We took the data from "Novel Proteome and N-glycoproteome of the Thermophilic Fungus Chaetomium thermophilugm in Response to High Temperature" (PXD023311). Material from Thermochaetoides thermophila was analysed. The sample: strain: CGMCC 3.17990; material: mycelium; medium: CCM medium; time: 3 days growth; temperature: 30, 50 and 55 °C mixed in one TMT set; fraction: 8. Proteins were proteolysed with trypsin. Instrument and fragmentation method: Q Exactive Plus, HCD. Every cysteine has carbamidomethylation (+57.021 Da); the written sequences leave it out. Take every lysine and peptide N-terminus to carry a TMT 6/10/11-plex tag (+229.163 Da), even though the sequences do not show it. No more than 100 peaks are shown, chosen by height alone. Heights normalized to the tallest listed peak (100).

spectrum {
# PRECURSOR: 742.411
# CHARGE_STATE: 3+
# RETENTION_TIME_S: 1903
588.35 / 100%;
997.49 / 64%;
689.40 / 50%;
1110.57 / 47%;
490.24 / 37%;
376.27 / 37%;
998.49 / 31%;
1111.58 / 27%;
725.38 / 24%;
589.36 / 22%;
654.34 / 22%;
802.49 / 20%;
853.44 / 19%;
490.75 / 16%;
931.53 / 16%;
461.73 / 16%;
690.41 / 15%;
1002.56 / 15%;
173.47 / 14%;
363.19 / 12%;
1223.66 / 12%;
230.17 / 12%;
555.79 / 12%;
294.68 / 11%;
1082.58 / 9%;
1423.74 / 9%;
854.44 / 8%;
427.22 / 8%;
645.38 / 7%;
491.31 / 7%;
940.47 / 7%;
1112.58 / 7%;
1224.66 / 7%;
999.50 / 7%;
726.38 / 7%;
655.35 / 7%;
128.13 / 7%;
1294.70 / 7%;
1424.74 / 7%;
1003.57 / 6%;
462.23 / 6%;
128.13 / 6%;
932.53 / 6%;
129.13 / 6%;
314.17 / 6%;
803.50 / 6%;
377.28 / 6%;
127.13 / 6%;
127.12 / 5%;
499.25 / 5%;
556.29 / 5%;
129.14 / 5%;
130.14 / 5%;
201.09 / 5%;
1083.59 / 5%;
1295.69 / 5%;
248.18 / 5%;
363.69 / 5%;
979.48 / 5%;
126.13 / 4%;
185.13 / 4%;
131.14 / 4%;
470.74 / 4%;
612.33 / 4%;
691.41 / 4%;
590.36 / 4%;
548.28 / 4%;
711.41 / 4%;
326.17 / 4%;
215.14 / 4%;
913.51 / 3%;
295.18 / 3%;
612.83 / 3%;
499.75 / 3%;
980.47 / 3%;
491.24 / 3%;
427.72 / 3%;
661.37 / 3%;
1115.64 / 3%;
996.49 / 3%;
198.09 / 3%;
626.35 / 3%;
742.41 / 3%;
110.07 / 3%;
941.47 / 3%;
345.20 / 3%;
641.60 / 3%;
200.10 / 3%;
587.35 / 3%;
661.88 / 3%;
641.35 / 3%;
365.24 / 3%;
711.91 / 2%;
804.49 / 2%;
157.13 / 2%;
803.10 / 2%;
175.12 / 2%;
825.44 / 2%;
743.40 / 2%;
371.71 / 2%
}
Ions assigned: 376.27 is y1, 491.31 is y2, 588.35 is y3, 294.68 is y3++, 689.40 is y4, 345.20 is y4++, 802.49 is y5, 931.53 is y6, 1002.56 is y7, 1115.64 is y8, 654.34 is b4, 725.38 is b5, 853.44 is b6, 940.47 is b7, 997.49 is b8, 1110.57 is b9, 1223.66 is b10, 1294.70 is b11, 1423.74 is b12, 913.51 is y6-H2O, 979.48 is b8-H2O, 626.35 is a4, 825.44 is a6, 1082.58 is a9, 742.41 is parent+++, 157.13 is internal LA-CO, 185.13 is internal LA, 200.10 is internal AQ, 201.09 is internal AE, 215.14 is internal IT, 314.17 is internal LAE, 230.17 is tag ion, 126.13 is reporter ion, 127.12 is reporter ion, 127.13 is reporter ion, 128.13 is reporter ion, 128.13 is reporter ion, 129.13 is reporter ion, 129.14 is reporter ion, 130.14 is reporter ion, 131.14 is reporter ion, 295.18 is y3++ 13C, 377.28 is y1 13C, 589.36 is y3 13C, 590.36 is y3 13C2, 655.35 is b4 13C, 690.41 is y4 13C, 691.41 is y4 13C2, 726.38 is b5 13C, 854.44 is b6 13C, 932.53 is y6 13C, 941.47 is b7 13C, 980.47 is b8-H2O 13C, 998.49 is b8 13C, 999.50 is b8 13C2, 1003.57 is y7 13C, 1083.59 is a9 13C, 1111.58 is b9 13C, 1112.58 is b9 13C2, 1224.66 is b10 13C, 1295.69 is b11 13C, 1424.74 is b12 13C
Peptide call: FGGYAQSGLLAEITPDK, probability 0.99
Modifications: only the fixed ones
Matched intensity: 77%
Cleavages seen: 13 of 16
Residues whose order the peaks leave open: F1-Y4